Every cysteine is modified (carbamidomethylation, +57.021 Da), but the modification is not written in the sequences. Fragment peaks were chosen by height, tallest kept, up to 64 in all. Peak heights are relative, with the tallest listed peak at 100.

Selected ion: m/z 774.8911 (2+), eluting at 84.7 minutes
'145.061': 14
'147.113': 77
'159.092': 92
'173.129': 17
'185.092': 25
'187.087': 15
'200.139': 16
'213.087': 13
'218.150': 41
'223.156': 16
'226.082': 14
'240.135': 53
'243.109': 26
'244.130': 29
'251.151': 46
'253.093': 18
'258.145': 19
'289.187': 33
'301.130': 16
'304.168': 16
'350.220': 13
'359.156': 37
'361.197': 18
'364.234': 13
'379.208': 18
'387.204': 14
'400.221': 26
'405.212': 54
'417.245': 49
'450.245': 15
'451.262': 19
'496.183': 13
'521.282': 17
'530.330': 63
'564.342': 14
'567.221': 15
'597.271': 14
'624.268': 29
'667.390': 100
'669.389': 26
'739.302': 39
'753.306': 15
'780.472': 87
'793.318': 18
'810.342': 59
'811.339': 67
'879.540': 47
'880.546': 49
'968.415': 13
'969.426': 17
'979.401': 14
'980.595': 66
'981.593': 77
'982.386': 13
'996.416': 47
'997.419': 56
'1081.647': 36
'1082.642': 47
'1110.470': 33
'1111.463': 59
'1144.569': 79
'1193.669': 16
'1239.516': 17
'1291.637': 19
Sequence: EKFPDATEEELLK 90%
Molecular formula: C69H109N15O25
Matched intensity: 15%
Cleavages seen: 3 of 12
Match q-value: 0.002
Source protein: IQ motif containing GTPase activating protein 2 (Iqgap2, A0A8I6AM38)
Protein's organism: Rattus norvegicus
Measured neutral mass: 1547.768 Da
Peak identities:
'145.061': 14 [?]
'147.113': 77 [y1]
'159.092': 92 [?]
'173.129': 17 [?]
'185.092': 25 [?]
'187.087': 15 [?]
'200.139': 16 [?]
'213.087': 13 [?]
'218.150': 41 [?]
'223.156': 16 [?]
'226.082': 14 [?]
'240.135': 53 [b2-H2O]
'243.109': 26 [?]
'244.130': 29 [?]
'251.151': 46 [?]
'253.093': 18 [?]
'258.145': 19 [b2]
'289.187': 33 [?]
'301.130': 16 [?]
'304.168': 16 [?]
'350.220': 13 [?]
'359.156': 37 [?]
'361.197': 18 [?]
'364.234': 13 [?]
'379.208': 18 [?]
'387.204': 14 [b3-H2O]
'400.221': 26 [?]
'405.212': 54 [b3]
'417.245': 49 [?]
'450.245': 15 [?]
'451.262': 19 [?]
'496.183': 13 [?]
'521.282': 17 [?]
'530.330': 63 [?]
'564.342': 14 [?]
'567.221': 15 [?]
'597.271': 14 [?]
'624.268': 29 [?]
'667.390': 100 [?]
'669.389': 26 [?]
'739.302': 39 [?]
'753.306': 15 [?]
'780.472': 87 [?]
'793.318': 18 [?]
'810.342': 59 [?]
'811.339': 67 [?]
'879.540': 47 [?]
'880.546': 49 [?]
'968.415': 13 [?]
'969.426': 17 [?]
'979.401': 14 [?]
'980.595': 66 [?]
'981.593': 77 [?]
'982.386': 13 [?]
'996.416': 47 [?]
'997.419': 56 [?]
'1081.647': 36 [?]
'1082.642': 47 [?]
'1110.470': 33 [?]
'1111.463': 59 [?]
'1144.569': 79 [y10]
'1193.669': 16 [?]
'1239.516': 17 [?]
'1291.637': 19 [y11]

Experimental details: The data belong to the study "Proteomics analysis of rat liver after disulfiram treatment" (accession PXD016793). organism=Rattus norvegicus. Conditions of this sample: strain: Sprague-Dawley; material: liver; treatment: disulfiram; dose: 100 mg/kg body weight; medium: standard diet; time: 12 weeks. Digestion: trypsin. Precursors were fragmented using HCD; instrument: Q Exactive.